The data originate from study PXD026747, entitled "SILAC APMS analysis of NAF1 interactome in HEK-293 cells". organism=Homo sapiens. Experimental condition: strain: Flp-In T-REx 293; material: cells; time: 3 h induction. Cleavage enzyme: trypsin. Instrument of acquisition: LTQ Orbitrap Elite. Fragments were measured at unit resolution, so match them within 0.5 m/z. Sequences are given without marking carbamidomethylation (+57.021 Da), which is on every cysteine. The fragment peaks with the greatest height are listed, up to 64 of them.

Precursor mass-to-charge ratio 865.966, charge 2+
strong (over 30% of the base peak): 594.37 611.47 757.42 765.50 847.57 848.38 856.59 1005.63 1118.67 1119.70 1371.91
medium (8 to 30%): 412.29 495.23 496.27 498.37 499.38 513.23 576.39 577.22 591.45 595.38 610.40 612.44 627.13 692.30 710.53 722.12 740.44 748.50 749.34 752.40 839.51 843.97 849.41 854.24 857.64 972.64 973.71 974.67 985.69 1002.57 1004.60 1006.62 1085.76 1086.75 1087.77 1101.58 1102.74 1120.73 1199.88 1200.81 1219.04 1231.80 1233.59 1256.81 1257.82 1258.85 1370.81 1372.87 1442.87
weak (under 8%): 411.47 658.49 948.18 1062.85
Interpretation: NSPLTVPM(+15.99)FLSLFSR(+6.02)
Est. probability: 0.80
Could also be: none
Assigned peaks:
y9: 1119.70
y13++: 765.50
b4: 412.29
b5: 513.23
b8: 856.59
y6-H2O: 710.53
y8-H2O: 1004.60
y8-NH3: 1005.63
y9-H2O: 1101.58
y9-NH3: 1102.74
y10-H2O: 1200.81
b5-H2O: 495.23
b6-H2O: 594.37
b8-NH3: 839.51
b9-H2O: 985.69
b8 isotope: 857.64
y8-NH3 isotope: 1006.62
y9 isotope: 1120.73